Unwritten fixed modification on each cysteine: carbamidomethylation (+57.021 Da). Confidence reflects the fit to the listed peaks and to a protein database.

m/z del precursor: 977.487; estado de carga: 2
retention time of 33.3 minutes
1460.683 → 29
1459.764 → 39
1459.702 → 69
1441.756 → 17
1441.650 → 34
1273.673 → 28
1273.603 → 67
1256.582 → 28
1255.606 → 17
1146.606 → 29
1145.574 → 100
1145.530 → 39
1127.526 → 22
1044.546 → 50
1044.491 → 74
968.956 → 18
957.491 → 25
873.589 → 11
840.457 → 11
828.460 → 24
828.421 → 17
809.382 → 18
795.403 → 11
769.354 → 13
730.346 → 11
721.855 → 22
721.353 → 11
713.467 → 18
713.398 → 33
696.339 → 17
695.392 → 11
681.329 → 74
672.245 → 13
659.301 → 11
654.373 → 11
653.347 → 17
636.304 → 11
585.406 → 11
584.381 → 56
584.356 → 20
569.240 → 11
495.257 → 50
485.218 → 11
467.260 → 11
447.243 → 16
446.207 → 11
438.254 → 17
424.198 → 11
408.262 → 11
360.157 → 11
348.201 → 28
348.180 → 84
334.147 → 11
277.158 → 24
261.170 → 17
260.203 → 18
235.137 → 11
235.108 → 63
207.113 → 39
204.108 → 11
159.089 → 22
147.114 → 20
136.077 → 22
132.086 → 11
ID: AYLFWQTSEDEPNIIK (prob. 99%)
Molecular formula: C91H132N20O28
Intensity explained: 45%
Source protein: EF-hand domain-containing protein (T265_08510, A0A074ZK01)
Species: Opisthorchis viverrini
Neutral mass: 1952.959 Da
Residues whose order the peaks leave open: A1-Y2, L3-F4, T7-S8, D10-E11, P12-I15
Identified fragments: Y immonium = 136.077, y1 = 147.114, W immonium = 159.089, a2 = 207.113, b2 = 235.108, b4 = 495.257, y5 = 584.381, a5 = 653.347, b5 = 681.329, y12-H2O(2+) = 721.353, y12-NH3(2+) = 721.855, y12(2+) = 730.346, y7 = 828.460, y8 = 957.491, p-NH3(2+) = 968.956, y10 = 1145.574, y11-H2O = 1255.606, y11-NH3 = 1256.582, y11 = 1273.603, y12 = 1459.702

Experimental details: Organism of origin: Opisthorchis viverrini. Conditions of this sample: material: extracellular vesicles pelleting at 15,000 g (microvesicles); extract: EV cargo (luminal) proteins. Digestion protease: trypsin. Acquisition instrument: TripleTOF 6600.